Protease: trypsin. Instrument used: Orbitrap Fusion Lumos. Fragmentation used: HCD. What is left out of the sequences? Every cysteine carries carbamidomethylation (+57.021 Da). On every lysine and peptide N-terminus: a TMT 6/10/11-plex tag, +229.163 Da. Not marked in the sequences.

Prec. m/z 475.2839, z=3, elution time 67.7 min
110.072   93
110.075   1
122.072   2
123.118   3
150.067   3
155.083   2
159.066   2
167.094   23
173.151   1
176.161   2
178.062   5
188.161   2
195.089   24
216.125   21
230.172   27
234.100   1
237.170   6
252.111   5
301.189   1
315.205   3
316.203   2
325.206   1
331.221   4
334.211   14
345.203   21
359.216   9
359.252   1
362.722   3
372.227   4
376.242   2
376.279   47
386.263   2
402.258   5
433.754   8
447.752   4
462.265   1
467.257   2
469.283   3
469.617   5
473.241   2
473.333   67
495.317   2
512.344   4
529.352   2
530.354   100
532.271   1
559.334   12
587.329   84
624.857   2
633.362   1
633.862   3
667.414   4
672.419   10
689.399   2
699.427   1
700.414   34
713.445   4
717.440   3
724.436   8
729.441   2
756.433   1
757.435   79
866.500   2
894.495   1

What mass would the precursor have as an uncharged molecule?
Subtract 1.00728 from the m/z and multiply the result by 3: 1422.830 Da.

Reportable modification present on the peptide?
No modification to report.

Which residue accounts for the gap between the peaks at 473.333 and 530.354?
The difference is 57.021, which corresponds to glycine (G), residue mass 57.021.

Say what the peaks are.
ion	m/z
y3	530.354
imm(H)	110.072
b3	587.329
b5	757.435
y2	473.333
y1	376.279
b4	700.414
cleaved tag	230.172
int. GH	195.089
int. GH-CO	167.094
y4++	334.211
a3	559.334
a4	672.419
b1	359.216
y5	724.436
y2++	237.170
precursor-H2O+++ 13C	469.617
int. GHG	252.111
y4	667.414
b6++	447.752
y3-H2O	512.344
a1	331.221
precursor-H2O+++	469.283
y5++	362.722
a5	729.441
a6	866.500
b7-H2O++	467.257
int. GP	155.083
b6	894.495
y1-NH3	359.252

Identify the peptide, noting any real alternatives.
EDLIGHGPK [high, 99%]

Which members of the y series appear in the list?
y1, y2, y3, y4 and y5.